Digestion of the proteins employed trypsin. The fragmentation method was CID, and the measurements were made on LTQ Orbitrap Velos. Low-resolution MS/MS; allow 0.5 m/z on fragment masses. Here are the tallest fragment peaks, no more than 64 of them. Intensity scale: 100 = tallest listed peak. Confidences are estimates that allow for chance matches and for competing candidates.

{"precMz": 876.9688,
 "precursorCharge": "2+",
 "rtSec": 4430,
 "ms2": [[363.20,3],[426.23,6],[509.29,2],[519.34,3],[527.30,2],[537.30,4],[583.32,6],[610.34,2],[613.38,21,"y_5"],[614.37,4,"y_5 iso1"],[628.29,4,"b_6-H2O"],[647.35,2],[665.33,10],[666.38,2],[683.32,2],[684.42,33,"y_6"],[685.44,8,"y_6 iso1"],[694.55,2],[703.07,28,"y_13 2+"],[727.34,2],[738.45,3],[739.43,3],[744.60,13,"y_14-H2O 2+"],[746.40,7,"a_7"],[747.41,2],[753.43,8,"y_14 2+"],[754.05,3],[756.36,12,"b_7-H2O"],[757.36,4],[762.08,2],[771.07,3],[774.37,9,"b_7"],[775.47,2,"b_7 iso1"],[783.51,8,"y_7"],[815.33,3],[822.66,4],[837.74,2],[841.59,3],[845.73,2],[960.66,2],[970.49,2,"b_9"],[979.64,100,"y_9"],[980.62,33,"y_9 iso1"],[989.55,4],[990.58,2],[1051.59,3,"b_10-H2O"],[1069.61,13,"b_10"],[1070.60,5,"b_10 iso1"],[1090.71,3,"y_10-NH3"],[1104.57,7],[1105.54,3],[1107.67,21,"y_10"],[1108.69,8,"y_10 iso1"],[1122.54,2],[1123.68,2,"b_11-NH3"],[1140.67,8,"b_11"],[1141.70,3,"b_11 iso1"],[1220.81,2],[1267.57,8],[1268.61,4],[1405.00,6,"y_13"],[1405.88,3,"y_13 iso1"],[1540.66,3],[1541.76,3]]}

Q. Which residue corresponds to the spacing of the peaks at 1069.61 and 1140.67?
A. Between the peaks lies a gap of 71.06, matching alanine (A), for which the residue mass is 71.04.

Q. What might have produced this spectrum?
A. {"SC(+57.02)TPSLQPVVAPVEIR": 0.99}